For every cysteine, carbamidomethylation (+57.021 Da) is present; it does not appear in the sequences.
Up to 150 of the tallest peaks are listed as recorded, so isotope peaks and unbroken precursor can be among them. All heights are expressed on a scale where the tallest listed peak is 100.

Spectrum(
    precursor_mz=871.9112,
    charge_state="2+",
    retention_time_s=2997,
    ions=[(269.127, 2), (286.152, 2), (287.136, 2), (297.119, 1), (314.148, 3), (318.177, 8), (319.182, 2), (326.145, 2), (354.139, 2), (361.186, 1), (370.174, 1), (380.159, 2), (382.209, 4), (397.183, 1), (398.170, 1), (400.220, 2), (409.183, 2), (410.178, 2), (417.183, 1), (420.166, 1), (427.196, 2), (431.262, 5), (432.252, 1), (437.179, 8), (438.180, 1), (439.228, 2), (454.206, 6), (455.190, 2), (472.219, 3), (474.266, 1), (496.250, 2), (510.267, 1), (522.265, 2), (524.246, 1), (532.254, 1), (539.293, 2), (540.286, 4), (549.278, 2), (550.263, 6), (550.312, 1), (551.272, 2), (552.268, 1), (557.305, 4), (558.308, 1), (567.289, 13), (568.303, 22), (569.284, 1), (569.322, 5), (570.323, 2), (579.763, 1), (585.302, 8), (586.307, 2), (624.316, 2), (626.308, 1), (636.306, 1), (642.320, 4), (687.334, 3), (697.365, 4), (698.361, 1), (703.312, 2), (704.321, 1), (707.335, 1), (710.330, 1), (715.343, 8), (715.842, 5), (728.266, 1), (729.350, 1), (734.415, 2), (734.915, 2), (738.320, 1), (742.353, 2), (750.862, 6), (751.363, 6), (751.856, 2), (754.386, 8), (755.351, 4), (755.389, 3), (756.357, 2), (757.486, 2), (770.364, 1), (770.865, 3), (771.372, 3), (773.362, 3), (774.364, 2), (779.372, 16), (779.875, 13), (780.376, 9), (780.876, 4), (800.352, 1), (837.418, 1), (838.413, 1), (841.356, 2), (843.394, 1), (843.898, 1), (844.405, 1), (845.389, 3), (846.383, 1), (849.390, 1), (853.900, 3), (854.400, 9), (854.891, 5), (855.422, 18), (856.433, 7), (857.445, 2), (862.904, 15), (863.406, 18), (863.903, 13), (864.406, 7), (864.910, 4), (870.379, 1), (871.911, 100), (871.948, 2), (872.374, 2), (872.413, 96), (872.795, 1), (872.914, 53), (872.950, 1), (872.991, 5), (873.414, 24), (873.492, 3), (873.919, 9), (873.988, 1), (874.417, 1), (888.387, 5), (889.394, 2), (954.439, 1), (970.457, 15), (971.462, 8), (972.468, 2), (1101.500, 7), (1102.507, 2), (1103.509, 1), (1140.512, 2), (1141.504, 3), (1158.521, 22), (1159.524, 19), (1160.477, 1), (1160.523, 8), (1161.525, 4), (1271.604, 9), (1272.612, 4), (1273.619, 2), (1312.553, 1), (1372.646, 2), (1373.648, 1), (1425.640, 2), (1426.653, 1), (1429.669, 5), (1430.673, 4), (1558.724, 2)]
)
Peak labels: {"286.152": "a4", "287.136": "internal GAGT", "297.119": "b4-NH3", "314.148": "b4", "318.177": "y3", "319.182": "y3 isotope", "354.139": "b5-NH3", "417.183": "internal LGMD", "431.262": "y4", "454.206": "b6-H2O", "455.190": "b6-NH3", "472.219": "b6", "557.305": "a7", "558.308": "a7 isotope", "567.289": "b7-H2O", "579.763": "y11^2+", "585.302": "b7", "586.307": "b7 isotope", "624.316": "b8-H2O", "636.306": "y12^2+", "642.320": "b8", "697.365": "y6", "715.343": "y14^2+", "715.842": "y14^2+ isotope", "742.353": "y15-NH3^2+", "750.862": "y15^2+", "751.363": "y15^2+ isotope", "754.386": "y7", "755.351": "b9-H2O", "755.389": "y7 isotope", "756.357": "b9-H2O isotope", "770.364": "y16-H2O^2+", "770.865": "y16-NH3^2+", "771.372": "y16-NH3^2+ isotope", "773.362": "b9", "774.364": "b9 isotope", "779.372": "y16^2+", "779.875": "y16^2+ isotope", "780.376": "y16^2+ 2nd isotope", "780.876": "y16^2+ 3rd isotope", "837.418": "y8-H2O", "843.394": "y17^2+", "843.898": "y17^2+ isotope", "844.405": "y17^2+ 2nd isotope", "855.422": "y8", "856.433": "y8 isotope", "862.904": "prec-H2O^2+", "863.406": "prec-NH3^2+", "863.903": "prec-NH3^2+ isotope", "864.406": "prec-NH3^2+ 2nd isotope", "864.910": "prec-NH3^2+ 3rd isotope", "871.911": "prec^2+", "872.413": "prec^2+ isotope", "872.914": "prec^2+ 2nd isotope", "873.414": "prec^2+ 3rd isotope", "888.387": "b10", "889.394": "b10 isotope", "970.457": "y9", "971.462": "y9 isotope", "972.468": "y9 2nd isotope", "1101.500": "y10", "1102.507": "y10 isotope", "1103.509": "y10 2nd isotope", "1140.512": "y11-H2O", "1141.504": "y11-NH3", "1158.521": "y11", "1159.524": "y11 isotope", "1160.523": "y11 2nd isotope", "1161.525": "y11 3rd isotope", "1271.604": "y12", "1272.612": "y12 isotope", "1273.619": "y12 2nd isotope", "1312.553": "b14", "1372.646": "y13", "1373.648": "y13 isotope", "1425.640": "b15", "1426.653": "b15 isotope", "1429.669": "y14", "1430.673": "y14 isotope"}
Leading candidate: GQGAGTLGMDTGEHLGNK
Conf.: almost certain
Molecular formula: C70H115N23O27S
Calculated monoisotopic mass: 1741.8053 Da
Mass error: +1.4 ppm
Share of listed intensity explained: 79%
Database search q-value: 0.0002
Peptide ends: one end was not made by the enzyme

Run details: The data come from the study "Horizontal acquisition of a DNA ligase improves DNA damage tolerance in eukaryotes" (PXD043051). Species: Adineta vaga. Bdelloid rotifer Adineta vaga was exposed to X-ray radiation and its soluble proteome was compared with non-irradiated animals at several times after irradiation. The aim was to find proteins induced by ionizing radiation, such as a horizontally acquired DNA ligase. Sample details: material: whole animal soluble protein extract. Proteins were digested with trypsin. Acquisition was done on timsTOF Pro.